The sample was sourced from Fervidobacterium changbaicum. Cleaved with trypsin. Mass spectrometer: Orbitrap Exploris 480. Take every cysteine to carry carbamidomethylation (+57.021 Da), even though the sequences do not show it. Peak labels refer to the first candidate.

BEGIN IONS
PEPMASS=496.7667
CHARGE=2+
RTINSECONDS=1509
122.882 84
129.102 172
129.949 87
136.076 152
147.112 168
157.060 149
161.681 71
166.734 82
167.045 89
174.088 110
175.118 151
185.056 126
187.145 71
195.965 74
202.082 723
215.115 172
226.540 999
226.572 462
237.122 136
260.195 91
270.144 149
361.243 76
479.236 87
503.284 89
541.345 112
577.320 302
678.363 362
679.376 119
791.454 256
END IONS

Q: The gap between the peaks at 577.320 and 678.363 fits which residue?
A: The residue matching the gap of 101.043 is threonine (T), residue mass 101.048.

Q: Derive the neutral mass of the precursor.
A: 991.519 Da, which is the difference m/z − 1.00728 multiplied by 2.

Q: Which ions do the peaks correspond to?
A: 147.112 = y1 +K; 260.195 = y2 +I; 361.243 = y3 +T; 577.320 = y5 +TD; 678.363 = y6 +T; 791.454 = y7 +L; 202.082 = b2 +SN; 129.102 = y1-H2O; 185.056 = b2-NH3; 174.088 = a2

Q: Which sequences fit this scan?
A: SNLTTDTIK
Confidence: firm, 99%